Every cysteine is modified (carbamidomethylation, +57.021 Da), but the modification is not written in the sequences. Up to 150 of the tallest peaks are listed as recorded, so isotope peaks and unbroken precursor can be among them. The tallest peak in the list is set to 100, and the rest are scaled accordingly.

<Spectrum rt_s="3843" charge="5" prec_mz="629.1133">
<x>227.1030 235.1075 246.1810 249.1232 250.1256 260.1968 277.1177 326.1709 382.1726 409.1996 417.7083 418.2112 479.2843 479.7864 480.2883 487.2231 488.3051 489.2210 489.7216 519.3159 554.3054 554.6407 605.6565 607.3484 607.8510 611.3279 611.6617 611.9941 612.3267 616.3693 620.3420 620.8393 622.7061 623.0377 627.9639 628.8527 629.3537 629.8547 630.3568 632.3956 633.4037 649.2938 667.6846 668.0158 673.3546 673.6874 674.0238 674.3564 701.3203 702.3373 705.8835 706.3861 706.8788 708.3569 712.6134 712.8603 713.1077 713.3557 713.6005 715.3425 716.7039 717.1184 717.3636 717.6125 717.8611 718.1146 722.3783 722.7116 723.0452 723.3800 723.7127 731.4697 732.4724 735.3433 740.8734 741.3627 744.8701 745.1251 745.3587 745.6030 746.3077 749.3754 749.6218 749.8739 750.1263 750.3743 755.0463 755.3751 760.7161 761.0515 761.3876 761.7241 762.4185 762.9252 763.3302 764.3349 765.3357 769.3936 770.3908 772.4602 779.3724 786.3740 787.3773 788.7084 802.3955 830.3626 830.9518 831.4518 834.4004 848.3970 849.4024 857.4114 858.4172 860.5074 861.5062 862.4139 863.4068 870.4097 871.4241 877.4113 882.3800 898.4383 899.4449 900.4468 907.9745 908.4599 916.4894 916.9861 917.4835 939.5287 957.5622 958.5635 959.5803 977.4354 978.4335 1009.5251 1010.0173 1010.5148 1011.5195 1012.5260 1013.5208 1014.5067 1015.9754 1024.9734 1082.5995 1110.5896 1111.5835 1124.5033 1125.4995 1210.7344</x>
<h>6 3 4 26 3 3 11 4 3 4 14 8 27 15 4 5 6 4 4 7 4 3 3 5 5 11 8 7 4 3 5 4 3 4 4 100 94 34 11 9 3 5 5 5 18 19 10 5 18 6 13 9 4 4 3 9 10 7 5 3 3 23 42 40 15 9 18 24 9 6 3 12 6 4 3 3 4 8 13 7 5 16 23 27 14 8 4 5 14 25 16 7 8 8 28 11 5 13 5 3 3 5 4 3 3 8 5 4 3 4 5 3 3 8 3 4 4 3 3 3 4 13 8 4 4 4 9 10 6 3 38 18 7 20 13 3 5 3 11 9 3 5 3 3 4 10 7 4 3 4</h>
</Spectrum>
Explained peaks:
- 260.1968: y2
- 519.3159: y5
- 632.3956: y6
- 731.4697: y7
- 860.5074: y8
- 957.5622: y9
- 479.2843: y9^2
- 705.8835: y13^2
- 762.4185: y14^2
- 830.9518: y15^2
- 554.3054: y15^3
- 916.4894: y17^2
- 611.3279: y17^3
- 1009.5251: y18^2
- 673.3546: y18^3
- 722.3783: y19^3
- 760.7161: y20^3
- 277.1177: b2
- 649.2938: b5
- 763.3302: b6
- 382.1726: b6^2
- 862.4139: b7
- 977.4354: b8
- 489.2210: b8^2
- 1124.5033: b9
- 907.9745: y17-17^2
- 746.3077: b6-17
- 249.1232: a2
- 735.3433: a6
- 326.1709: internal PEV
- 487.2231: internal TRDN
- 250.1256: a2 iso1
- 479.7864: y9^2 iso1
- 480.2883: y9^2 iso2
- 489.7216: b8^2 iso1
- 554.6407: y15^3 iso1
- 611.6617: y17^3 iso1
- 611.9941: y17^3 iso2
- 612.3267: y17^3 iso3
- 633.4037: y6 iso1
- 673.6874: y18^3 iso1
- 674.0238: y18^3 iso2
- 674.3564: y18^3 iso3
- 706.3861: y13^2 iso1
- 722.7116: y19^3 iso1
- 723.0452: y19^3 iso2
- 723.3800: y19^3 iso3
- 732.4724: y7 iso1
- 761.0515: y20^3 iso1
- 761.3876: y20^3 iso2
- 761.7241: y20^3 iso3
- 762.9252: y14^2 iso1
- 764.3349: b6 iso1
- 765.3357: b6 iso2
- 831.4518: y15^2 iso1
- 861.5062: y8 iso1
- 916.9861: y17^2 iso1
- 917.4835: y17^2 iso2
- 958.5635: y9 iso1
- 978.4335: b8 iso1
- 1125.4995: b9 iso1
Shortlist:
1) FETRDNVDFWGNHLTQSHPEVLGTTIK: 99%
Modifications: none
Explained intensity: 41%
Bond coverage: 16 of 26
Protein match: Zinc finger protein 518A (ZNF518A, Q6AHZ1)
Location: 570-596
Organism: Homo sapiens
Measured neutral mass: 3140.530 Da

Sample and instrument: The sample comes from Homo sapiens. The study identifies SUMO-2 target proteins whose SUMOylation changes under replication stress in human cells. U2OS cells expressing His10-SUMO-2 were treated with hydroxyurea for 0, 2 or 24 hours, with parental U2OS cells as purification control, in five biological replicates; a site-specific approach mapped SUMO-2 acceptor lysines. Experimental condition: strain: U2OS; treatment: hydroxyurea; time: 24 h; extract: His10-SUMO-2 conjugate purification (denaturing). The enzyme used for digestion was trypsin. Tandem mass spectra were obtained by HCD.